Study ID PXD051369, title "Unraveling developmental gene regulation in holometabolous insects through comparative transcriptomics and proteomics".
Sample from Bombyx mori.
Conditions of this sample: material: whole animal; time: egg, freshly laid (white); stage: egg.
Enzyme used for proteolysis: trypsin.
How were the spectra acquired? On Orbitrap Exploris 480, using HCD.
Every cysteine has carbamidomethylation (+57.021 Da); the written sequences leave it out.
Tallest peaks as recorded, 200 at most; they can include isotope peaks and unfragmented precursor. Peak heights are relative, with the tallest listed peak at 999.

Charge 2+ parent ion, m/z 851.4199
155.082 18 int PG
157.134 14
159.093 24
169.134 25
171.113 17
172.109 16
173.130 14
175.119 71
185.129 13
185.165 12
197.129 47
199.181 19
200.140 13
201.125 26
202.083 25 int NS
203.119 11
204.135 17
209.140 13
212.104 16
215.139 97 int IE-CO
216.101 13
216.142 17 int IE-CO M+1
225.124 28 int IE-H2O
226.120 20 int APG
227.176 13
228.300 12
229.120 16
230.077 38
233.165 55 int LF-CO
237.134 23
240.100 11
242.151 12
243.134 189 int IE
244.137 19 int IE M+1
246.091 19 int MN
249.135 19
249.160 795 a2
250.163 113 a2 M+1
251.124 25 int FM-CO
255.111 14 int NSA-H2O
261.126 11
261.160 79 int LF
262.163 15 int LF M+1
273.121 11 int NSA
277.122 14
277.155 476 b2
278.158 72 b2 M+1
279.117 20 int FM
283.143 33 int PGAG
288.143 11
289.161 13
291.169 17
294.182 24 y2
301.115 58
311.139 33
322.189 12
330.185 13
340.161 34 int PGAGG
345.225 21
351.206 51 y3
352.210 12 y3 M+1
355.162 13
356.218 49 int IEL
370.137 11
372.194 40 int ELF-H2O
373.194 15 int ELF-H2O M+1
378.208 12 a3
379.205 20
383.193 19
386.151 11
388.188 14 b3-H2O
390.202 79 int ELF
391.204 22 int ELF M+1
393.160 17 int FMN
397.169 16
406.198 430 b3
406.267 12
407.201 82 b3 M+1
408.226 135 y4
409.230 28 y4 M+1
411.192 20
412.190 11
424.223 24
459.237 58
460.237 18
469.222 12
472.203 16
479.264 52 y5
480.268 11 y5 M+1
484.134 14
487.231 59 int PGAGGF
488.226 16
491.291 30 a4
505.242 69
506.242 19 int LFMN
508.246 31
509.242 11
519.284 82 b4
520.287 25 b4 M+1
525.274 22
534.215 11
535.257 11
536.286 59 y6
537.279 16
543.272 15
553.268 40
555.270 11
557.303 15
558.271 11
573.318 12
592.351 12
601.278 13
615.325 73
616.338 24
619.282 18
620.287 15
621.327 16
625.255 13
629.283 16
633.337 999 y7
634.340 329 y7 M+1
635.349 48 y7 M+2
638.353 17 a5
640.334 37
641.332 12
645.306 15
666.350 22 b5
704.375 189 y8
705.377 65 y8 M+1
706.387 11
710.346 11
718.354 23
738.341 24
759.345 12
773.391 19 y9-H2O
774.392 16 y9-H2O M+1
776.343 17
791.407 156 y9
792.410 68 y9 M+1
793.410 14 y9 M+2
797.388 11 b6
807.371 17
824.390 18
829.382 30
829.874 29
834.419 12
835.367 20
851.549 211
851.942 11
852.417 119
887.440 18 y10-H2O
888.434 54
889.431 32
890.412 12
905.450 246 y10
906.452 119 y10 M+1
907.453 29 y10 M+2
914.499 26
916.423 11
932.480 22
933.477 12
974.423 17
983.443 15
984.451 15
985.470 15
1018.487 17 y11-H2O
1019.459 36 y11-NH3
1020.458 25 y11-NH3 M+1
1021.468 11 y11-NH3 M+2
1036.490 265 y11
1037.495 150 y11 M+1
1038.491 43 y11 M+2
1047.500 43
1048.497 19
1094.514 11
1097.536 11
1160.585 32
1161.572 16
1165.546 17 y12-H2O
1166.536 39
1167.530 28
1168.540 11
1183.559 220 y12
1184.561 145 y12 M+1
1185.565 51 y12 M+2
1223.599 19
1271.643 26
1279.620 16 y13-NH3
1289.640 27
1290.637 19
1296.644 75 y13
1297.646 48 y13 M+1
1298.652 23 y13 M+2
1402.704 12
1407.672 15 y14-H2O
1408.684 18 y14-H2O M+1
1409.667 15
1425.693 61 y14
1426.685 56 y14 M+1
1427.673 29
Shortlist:
1. YIELFMNSAPGAGGFK (confidence 0.99)
Elemental formula: C79H116N18O22S; Monoisotopic mass: 1700.8232 Da; Precursor mass error: +1.2 ppm; Intensity explained: 73%; Cleavages seen: 13 of 15; Taxon: Bombyx mori; Neutral mass: 1700.825 Da; Residues the ladder does not order: Y1-I2, F15-K16